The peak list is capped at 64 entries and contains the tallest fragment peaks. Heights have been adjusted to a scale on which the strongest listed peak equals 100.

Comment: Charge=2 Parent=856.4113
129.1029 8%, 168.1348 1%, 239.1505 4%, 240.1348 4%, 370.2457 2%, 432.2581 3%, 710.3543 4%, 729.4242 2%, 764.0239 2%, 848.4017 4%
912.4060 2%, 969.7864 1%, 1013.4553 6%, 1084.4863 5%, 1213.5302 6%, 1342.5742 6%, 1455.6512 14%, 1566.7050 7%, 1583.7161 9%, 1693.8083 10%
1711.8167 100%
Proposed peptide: KQIEEATSDYDREK (99%)
Molecular formula: C71H114N20O29
Share of listed intensity explained: 90%
Bond coverage: 9 of 13
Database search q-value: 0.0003
Precursor neutral mass: 1710.808 Da
Residues the ladder does not order: S8-D9, Y10-D11, R12-K14
Peaks accounted for:
  129.1029 y1-H2O
  239.1505 b2-H2O
  240.1348 b2-NH3
  370.2457 b3
  432.2581 y3
  710.3543 y5
  912.4060 y7
  1013.4553 y8
  1084.4863 y9
  1213.5302 y10
  1342.5742 y11
  1455.6512 y12
  1566.7050 y13-NH3
  1583.7161 y13
  1711.8167 prec

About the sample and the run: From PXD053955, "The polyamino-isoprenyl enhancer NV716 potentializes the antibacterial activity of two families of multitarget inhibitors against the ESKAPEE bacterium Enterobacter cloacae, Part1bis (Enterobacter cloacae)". The analysed material came from Enterobacter cloacae. The study tests whether the membrane-permeabilizing enhancer NV716 lets oxadiazolone (OX) and cyclipostin/cyclophostin (CyC) inhibitors act on Enterobacter cloacae. It identifies their protein targets by click-chemistry activity-based protein profiling. Cultures were treated with alkyne probes iBPyneOX or CyC32yne plus NV716, or DMSO plus NV716 as the control. Biotin-clicked proteins were enriched on streptavidin and compared by label-free quantification. Experimental condition: strain: ATCC 23355; material: cell lysate; extract: streptavidin enrichment of click-labelled proteins. The sample was digested using trypsin. Data acquired on Q Exactive Plus. The peak lists were processed by MaxQuant, which moves fragments of known charge to their 1+ m/z.